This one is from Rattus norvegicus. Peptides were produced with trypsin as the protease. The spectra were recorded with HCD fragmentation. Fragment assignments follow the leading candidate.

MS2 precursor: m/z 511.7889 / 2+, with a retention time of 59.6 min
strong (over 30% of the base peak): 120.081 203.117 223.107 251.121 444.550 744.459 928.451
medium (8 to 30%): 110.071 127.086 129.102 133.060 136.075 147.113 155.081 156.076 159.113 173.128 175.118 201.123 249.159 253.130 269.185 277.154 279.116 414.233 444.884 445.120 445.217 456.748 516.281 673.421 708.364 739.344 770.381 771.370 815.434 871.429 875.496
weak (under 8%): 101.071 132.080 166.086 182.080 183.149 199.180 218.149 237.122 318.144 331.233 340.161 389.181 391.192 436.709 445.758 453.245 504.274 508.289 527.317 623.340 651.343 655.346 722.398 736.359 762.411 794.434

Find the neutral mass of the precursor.
Multiplying (m/z − 1.00728) by 2 gives a neutral mass of 1021.563 Da.

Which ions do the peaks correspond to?
101.071 -> immonium Q, 120.081 -> immonium F, 129.102 -> y1-H2O, 147.113 -> y1, 201.123 -> y2-NH3, 218.149 -> y2, 251.121 -> a2, 279.116 -> b2, 331.233 -> y3, 414.233 -> int. ATQL, 673.421 -> y6, 744.459 -> y7, 875.496 -> y8

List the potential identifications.
FMATQLLAK (confidence 0.99)

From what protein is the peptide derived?
F-actin monooxygenase (Mical3, A0A8I6A4K7), residues 724 to 732.

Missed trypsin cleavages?
No missed cleavages.

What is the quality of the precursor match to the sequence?
Error in ppm: +0.2 (calculated m/z 511.7888).